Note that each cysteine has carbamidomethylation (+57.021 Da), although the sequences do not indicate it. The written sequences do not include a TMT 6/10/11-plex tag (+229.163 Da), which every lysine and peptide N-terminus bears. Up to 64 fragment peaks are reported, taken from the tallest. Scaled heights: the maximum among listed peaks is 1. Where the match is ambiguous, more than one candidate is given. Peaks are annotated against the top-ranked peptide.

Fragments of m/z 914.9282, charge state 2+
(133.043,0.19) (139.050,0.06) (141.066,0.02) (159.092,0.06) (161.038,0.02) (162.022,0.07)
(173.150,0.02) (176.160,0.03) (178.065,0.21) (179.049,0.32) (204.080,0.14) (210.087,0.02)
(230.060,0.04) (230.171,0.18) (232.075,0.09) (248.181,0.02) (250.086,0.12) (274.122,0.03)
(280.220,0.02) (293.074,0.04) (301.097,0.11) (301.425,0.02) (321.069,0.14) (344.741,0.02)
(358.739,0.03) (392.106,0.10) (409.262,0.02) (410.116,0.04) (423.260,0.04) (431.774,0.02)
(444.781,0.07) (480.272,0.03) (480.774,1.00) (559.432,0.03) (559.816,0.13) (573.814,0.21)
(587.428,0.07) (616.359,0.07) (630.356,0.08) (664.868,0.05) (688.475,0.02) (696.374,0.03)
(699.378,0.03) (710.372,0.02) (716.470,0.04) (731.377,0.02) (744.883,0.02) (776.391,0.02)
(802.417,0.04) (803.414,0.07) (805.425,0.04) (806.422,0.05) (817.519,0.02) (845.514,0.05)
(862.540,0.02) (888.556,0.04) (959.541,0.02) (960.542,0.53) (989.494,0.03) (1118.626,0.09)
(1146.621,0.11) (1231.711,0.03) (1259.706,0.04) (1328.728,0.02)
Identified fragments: imm(C(cam)) (133.043); imm(W) (159.092); y_1-H2O (161.038); y_1 (179.049); intact tag (230.171); y_2-H2O (232.075); y_2 (250.086); y_3-H2O (392.106); y_3 (410.116); a_1 (559.432); b_5++ (573.814); b_1 (587.428); b_6++ (630.356); a_2 (688.475); b_7++ (710.372); b_2 (716.470); a_3 (817.519); b_3 (845.514); b_4 (960.542); a_5 (1118.626); b_5 (1146.621); a_6 (1231.711); b_6 (1259.706)
Candidate sequences:
1. KEEDWICCAC [0.99]
Modifications: only the fixed ones
Chemical formula: C71[13C]8H123N17[15N]2O24S3
Mass error: +3.2 ppm
Explained intensity: 46%
Taxon: Mus musculus
Termini: one end was not made by the enzyme
Residues whose order the peaks leave open: none

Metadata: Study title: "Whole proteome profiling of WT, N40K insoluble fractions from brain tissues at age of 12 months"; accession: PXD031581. Species of origin: Mus musculus. Hippocampus extracted with RIPA; insoluble pellet in 8 M urea/2% SDS, in-gel digestion, TMT labeling, basic pH RP-HPLC into 80 fractions, 2.5 h C18 nanoLC gradient, Q Exactive HF data-dependent MS/MS. Sample details: run type: fraction series; material: hippocampus; time: 12 months of age; extract: RIPA-insoluble fraction (8 M urea, 2% SDS); tmt mix: wild type and N40K transgenic; fraction: 35. Cleaved with trypsin. Peptides were fragmented with HCD and the spectra were recorded on Q Exactive HF.